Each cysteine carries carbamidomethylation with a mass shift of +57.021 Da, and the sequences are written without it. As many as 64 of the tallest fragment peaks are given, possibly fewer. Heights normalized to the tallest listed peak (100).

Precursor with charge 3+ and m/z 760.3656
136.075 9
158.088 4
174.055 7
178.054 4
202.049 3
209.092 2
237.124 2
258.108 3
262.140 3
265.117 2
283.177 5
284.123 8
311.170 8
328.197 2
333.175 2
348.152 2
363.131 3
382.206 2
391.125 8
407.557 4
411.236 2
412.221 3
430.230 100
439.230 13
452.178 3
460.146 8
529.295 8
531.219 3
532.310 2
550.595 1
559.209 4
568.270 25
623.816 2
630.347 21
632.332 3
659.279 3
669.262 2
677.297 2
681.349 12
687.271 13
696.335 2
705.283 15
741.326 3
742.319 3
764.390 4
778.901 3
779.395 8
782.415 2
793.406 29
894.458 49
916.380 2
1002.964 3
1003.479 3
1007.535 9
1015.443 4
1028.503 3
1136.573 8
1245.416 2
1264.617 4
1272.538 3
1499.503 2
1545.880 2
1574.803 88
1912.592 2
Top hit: GDW[+31.9898]SVGAPGGVQEITYTVPADK
Chance of being right: 0.85
PTMs: dioxidation on W3
Monoisotopic mass: 2278.0754 Da
Mass error: -0.2 ppm
Share of listed intensity explained: 84%
Cleavages seen: 13 of 21
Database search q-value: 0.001
Protein match: Far upstream element-binding protein 3 (FUBP3, Q96I24)
Location: 344-365
Protein's organism: Homo sapiens
Measured neutral mass: 2278.075 Da
Order not shown by the fragments: G1-W3, S4-A7, P8-G10, D21-K22
Peak annotations: Imm-Y at 136.075; y3-H2O²⁺ at 158.088; TY-CO internal at 237.124; QE internal at 258.108; y2 at 262.140; TY internal at 265.117; PAD internal at 284.123; PGGV internal at 311.170; y3 at 333.175; a3 at 363.131; b3 at 391.125; y4-H2O at 412.221; y4 at 430.230; PGGVQ internal at 439.230; b4-H2O at 460.146; y5 at 529.295; b5-H2O at 559.209; PGGVQE internal at 568.270; y11-H2O²⁺ at 623.816; y6 at 630.347; b7-H2O at 687.271; b7 at 705.283; y15-H2O²⁺ at 778.901; y15-NH3²⁺ at 779.395; y7 at 793.406; y8 at 894.458; b10 at 916.380; y9 at 1007.535; b11 at 1015.443; y10 at 1136.573; y11 at 1264.617; b13 at 1272.538; y15 at 1574.803

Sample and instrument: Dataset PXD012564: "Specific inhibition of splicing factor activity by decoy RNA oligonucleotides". The sample is from Homo sapiens. Experimental condition: strain: HEK293; material: nuclear extract; extract: biotinylated RNA oligonucleotide pull-down. The protease used was trypsin. The experiment used Q Exactive as its mass spectrometer. Charge deconvolution was applied to those fragments whose charge was readable.